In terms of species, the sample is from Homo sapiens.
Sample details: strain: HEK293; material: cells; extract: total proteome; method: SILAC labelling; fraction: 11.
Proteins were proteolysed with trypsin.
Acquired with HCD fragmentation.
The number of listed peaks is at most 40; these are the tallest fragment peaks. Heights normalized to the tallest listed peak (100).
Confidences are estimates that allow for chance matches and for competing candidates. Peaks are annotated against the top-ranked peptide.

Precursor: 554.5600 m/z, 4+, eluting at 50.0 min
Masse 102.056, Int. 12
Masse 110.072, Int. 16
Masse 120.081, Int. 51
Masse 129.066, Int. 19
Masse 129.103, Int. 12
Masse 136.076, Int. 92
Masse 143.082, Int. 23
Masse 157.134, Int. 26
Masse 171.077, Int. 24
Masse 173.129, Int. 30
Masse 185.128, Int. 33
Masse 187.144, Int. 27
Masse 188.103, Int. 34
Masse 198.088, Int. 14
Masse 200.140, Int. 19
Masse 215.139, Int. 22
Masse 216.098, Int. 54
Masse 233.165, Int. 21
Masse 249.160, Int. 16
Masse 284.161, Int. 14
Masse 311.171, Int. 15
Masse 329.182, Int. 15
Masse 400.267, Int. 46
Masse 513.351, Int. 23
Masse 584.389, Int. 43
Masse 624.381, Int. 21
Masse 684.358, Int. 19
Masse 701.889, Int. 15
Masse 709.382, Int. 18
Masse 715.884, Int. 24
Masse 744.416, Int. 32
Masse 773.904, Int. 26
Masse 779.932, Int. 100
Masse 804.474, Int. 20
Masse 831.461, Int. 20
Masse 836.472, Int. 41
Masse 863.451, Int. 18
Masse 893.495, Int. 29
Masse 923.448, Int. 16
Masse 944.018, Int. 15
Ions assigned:
400.267	y3 +PRK
513.351	y4 +L
584.389	y5 +A
804.474	y7 +GY
744.416	y13^2+
779.932	y14^2+ +A
836.472	y15^2+ +I
893.495	y16^2+ +N
944.018	y17^2+ +T
216.098	b2 +NT
329.182	b3 +L
129.103	y1-H2O
198.088	b2-H2O
311.171	b3-H2O
188.103	a2
157.134	internal-IA-CO
185.128	internal-IA
187.144	internal-TL-CO
215.139	internal-TL
102.056	imm(E)
136.076	imm(Y)
Putative peptide: NTLTNIAMRPGLEGYALPRK
Estimated confidence: 90%
PTMs: none | Elemental formula: C97H163N29O28S | Monoisotopic mass: 2214.1943 Da | Share of listed intensity explained: 63% | Bonds covered: 10 of 19 | From protein: DNA replication licensing factor MCM5 (MCM5, P33992) | Species: Homo sapiens | Neutral mass: 2214.211 Da | Order not fixed by the main ion series: N1-T2, M8-E13, G14-Y15, P18-K20